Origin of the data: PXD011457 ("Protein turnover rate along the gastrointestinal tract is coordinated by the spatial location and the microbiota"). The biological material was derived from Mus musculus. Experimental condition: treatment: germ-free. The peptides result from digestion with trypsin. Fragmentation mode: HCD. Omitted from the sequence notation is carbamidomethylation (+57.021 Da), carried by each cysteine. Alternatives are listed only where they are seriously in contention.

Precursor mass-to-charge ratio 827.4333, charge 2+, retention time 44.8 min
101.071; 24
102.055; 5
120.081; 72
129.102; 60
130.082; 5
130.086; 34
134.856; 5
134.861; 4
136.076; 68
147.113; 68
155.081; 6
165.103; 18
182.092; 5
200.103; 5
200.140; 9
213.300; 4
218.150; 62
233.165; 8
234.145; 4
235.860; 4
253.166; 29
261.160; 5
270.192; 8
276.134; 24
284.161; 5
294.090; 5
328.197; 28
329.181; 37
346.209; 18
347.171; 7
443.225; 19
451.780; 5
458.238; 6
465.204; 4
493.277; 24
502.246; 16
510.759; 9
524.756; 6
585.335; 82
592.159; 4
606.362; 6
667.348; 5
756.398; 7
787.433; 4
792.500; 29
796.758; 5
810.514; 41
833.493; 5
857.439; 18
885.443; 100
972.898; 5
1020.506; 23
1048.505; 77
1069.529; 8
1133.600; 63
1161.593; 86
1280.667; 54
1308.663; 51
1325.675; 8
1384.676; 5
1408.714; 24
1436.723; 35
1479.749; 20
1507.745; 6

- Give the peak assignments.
  Imm-Q = 101.071 | Imm-E = 102.055 | Imm-F = 120.081 | y1-H2O = 129.102 | y1-NH3 = 130.086 | Imm-Y = 136.076 | y1 = 147.113 | internal QA = 200.103 | y2-H2O = 200.140 | y2 = 218.150 | internal LF-CO = 233.165 | b2-NH3 = 253.166 | internal LF = 261.160 | b2 = 270.192 | internal FQ = 276.134 | y3-H2O = 328.197 | y3-NH3 = 329.181 | y3 = 346.209 | internal FQA = 347.171 | b8 2+ = 443.225 | y4 = 493.277 | b9 2+ = 524.756 | b5 = 585.335 | y5 = 606.362 | b7 = 756.398 | b8 = 885.443 | a9 = 1020.506 | b9 = 1048.505 | y9 = 1069.529 | a10 = 1133.600 | b10 = 1161.593 | a11 = 1280.667 | b11 = 1308.663 | y12 = 1384.676 | a12 = 1408.714 | b12 = 1436.723 | b13 = 1507.745

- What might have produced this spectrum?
  1) LRLSDGNEYLFQAK [confident, 99%]

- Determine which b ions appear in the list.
  b2, b5, b7, b8, b9, b10, b11, b12 and b13.

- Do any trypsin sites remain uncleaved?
  The enzyme failed to cut after R2, giving a count of 1.